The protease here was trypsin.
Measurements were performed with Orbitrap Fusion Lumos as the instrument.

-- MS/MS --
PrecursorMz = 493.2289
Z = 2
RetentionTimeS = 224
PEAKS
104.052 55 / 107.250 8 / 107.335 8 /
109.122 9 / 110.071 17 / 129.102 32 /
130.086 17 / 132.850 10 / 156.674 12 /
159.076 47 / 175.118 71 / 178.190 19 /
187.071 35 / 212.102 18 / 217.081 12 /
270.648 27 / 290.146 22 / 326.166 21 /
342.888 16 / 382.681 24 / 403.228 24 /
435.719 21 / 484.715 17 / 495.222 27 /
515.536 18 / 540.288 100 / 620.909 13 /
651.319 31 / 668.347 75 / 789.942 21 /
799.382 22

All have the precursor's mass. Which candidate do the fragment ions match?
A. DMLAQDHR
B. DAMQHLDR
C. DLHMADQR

It is B, DAMQHLDR.

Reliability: 0.99
What each peak is:
y1+ 175.118
y2+ 290.146
y3+ 403.228
y4+ 540.288
y4++ 270.648
y5+ 668.347
y6+ 799.382
y7++ 435.719
b2+ 187.071
y5-NH3+ 651.319
y5-NH3++ 326.166
a2+ 159.076
precursor-NH3++ 484.715
immonium M 104.052
immonium H 110.071